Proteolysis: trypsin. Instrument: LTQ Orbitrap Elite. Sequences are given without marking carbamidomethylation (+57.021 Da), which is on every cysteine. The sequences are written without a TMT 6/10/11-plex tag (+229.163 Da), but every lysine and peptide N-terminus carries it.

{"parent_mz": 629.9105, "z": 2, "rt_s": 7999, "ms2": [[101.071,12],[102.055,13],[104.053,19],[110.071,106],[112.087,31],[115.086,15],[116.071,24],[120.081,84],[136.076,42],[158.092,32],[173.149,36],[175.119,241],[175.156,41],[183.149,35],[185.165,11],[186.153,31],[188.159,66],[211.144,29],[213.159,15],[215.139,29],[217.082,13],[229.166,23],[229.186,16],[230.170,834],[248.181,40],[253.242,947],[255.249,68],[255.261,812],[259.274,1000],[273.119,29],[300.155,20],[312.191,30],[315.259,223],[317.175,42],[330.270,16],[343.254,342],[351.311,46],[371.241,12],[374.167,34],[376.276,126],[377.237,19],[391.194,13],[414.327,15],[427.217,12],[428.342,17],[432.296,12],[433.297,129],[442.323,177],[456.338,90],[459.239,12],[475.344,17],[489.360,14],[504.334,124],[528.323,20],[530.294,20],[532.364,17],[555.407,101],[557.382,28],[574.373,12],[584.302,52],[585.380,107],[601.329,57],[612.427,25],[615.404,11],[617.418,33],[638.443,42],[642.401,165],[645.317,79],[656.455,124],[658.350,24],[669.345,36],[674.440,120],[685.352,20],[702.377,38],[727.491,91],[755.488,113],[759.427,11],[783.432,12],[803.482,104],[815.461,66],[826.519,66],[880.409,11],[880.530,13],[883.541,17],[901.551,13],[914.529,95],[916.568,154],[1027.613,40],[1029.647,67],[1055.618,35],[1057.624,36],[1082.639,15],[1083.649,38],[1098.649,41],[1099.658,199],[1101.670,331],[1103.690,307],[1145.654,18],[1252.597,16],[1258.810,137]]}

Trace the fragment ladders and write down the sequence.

The precursor sits at m/z 629.9105 with charge 2+, so the neutral mass is 1257.806 Da.

The y series goes from the C-terminus, and its starting value is water plus a proton (19.018):
y1 376.276: +357.258 = K(+229.16)
y2 433.297: +57.021 = G
y3 504.334: +71.037 = A
y4 617.418: +113.084 = L/I
y5 674.440: +57.022 = G
y6 803.482: +129.042 = E
y7 916.568: +113.086 = L/I
Step from the final y ion to the whole peptide (MH+): 342.25 = L/I with the terminal +229.16

The b ladder begins at 1.007 (a proton) and is read from the N-terminus:
b1 343.254: +342.247 = L/I with the terminal +229.16
b2 456.338: +113.084 = L/I
b3 585.380: +129.042 = E
b4 642.401: +57.021 = G
b5 755.488: +113.087 = L/I
b6 826.519: +71.031 = A
b7 883.541: +57.022 = G
Delta mass, final b ion to full peptide (MH+ minus water): 357.26 = K(+229.16)

The match is LLEGIAGK (calculated mass 1257.806 Da). Telling L from I takes more than these masses.

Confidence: high
Alternatives: LLEGLAGK: very low
Assignments (best match): 102.055 E immonium; 230.170 cleaved tag; 300.155 int. LEG; 315.259 a1; 343.254 b1; 376.276 y1; 428.342 a2; 433.297 y2; 456.338 b2; 504.334 y3; 557.382 a3; 585.380 b3; 617.418 y4; 642.401 b4; 674.440 y5; 727.491 a5; 755.488 b5; 803.482 y6; 826.519 b6; 883.541 b7; 916.568 y7; 1258.810 prec